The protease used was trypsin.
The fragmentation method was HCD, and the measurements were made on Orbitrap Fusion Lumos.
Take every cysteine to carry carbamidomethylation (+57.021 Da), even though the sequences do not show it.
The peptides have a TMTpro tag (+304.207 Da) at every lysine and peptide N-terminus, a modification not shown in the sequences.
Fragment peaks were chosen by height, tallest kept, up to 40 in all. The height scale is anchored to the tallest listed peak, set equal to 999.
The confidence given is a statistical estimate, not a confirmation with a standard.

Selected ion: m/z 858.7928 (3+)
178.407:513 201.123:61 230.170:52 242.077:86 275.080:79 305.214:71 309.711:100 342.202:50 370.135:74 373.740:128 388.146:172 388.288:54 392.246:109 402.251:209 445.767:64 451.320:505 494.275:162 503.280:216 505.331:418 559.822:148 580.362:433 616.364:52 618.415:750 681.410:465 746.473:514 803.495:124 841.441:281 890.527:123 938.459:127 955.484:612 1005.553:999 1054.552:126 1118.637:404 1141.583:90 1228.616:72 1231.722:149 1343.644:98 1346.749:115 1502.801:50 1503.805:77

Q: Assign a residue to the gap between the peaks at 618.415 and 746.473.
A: Gap 128.058: glutamine (Q), residue mass 128.059.

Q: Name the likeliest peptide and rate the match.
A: {"SLLQGSDLLDSSVNCTEK": "99%"}

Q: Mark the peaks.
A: [(451.320, "y1+"), (580.362, "y2+"), (681.410, "y3+"), (841.441, "y4+"), (955.484, "y5+"), (1054.552, "y6+"), (1141.583, "y7+"), (1228.616, "y8+"), (1343.644, "y9+"), (392.246, "b1+"), (505.331, "b2+"), (618.415, "b3+"), (746.473, "b4+"), (803.495, "b5+"), (890.527, "b6+"), (1005.553, "b7+"), (1118.637, "b8+"), (1231.722, "b9+"), (1346.749, "b10+"), (938.459, "y5-NH3+"), (1502.801, "b12-H2O+"), (275.080, "int(NC)"), (342.202, "int(DLL)"), (388.146, "int(QGSD)"), (305.214, "whole tag"), (1503.805, "b12-H2O+ iso1")]

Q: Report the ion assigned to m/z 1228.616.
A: Ion y8+ is the peak at m/z 1228.616: the last 8 residues (SSVNCTEK), charge 1+.

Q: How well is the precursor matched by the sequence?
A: m/z (calc) = 858.7907; error = +2.4 ppm.